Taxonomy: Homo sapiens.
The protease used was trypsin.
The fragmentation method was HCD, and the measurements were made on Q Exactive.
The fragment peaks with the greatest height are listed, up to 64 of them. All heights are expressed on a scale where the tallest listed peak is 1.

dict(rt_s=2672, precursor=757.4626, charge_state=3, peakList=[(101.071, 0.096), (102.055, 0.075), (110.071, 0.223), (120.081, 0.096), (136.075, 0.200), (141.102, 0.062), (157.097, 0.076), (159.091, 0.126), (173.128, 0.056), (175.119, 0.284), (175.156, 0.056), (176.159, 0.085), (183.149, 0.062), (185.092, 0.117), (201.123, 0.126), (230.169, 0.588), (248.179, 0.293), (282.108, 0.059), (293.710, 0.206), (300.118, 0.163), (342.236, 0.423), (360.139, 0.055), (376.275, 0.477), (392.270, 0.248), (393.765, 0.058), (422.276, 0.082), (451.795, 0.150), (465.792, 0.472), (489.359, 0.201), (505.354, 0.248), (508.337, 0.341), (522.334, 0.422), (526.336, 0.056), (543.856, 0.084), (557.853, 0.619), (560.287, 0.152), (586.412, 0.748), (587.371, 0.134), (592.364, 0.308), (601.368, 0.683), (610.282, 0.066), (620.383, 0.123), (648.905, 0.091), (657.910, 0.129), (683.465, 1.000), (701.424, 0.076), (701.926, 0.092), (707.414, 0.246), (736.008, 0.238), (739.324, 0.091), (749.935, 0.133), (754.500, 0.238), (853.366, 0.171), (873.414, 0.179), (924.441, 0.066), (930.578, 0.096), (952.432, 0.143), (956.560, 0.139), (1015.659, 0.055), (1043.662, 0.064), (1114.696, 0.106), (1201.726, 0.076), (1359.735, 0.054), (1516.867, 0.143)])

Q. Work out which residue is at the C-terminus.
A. K (lysine).

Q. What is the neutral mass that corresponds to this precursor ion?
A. Evaluating 3 × (m/z − 1.00728) gives 2269.366 Da.

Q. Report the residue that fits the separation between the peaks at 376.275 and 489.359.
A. For a gap of 113.084, the match is leucine or isoleucine (L/I), with residue mass 113.084.

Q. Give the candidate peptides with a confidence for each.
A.
  (+229.16)-K(+229.16)QAGSLASLSDAPPLK(+229.16) [high, 99%]

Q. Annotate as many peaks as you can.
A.
101.071 Q immonium
173.128 internal SL-CO
201.123 internal SL
230.169 intact tag
293.710 y3²⁺
342.236 y4²⁺
376.275 y1
393.765 b3²⁺
422.276 b4²⁺
465.792 b5²⁺
489.359 y2
522.334 b6²⁺
557.853 b7²⁺
586.412 y3
592.364 b8-H2O²⁺
601.368 b8²⁺
648.905 b9-H2O²⁺
657.910 b9²⁺
683.465 y4
701.424 b10²⁺
701.926 b10²⁺+i
749.935 b11-H2O²⁺
754.500 y5
930.578 b5
956.560 y7
1015.659 a6
1043.662 b6
1114.696 b7
1201.726 b8
1516.867 b11

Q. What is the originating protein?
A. Centrosomal protein 43 (CEP43, O95684), residues 275 to 290.

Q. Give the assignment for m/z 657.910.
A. The ion b9²⁺ gives the peak at m/z 657.910; it corresponds to the first 9 residues (KQAGSLASL), charge 2+.